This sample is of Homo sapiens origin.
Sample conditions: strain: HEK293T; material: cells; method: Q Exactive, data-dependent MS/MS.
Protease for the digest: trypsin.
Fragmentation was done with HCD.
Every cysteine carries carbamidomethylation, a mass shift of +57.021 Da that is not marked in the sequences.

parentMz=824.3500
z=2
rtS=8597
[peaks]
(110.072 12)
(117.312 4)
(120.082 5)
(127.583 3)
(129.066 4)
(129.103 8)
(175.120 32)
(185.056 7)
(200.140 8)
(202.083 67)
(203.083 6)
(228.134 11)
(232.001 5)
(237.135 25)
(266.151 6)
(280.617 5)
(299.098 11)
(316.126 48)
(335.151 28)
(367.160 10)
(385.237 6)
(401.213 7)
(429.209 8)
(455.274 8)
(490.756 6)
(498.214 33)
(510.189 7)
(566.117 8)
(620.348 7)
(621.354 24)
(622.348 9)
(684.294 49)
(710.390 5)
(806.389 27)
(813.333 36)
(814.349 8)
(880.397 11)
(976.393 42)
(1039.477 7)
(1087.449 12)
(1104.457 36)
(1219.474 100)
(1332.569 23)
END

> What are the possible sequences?
SNNLDQYEWYCR 99%

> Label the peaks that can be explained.
175.120 y1 | 185.056 b2-NH3 | 200.140 internal NL-CO | 202.083 b2 | 228.134 internal NL | 299.098 b3-NH3 | 316.126 b3 | 335.151 y2 | 401.213 a4 | 429.209 b4 | 498.214 y3 | 684.294 y4 | 813.333 y5 | 976.393 y6 | 1104.457 y7 | 1219.474 y8 | 1332.569 y9

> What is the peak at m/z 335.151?
Peak at m/z 335.151, assigned y2: the last 2 residues (CR), charge 1+.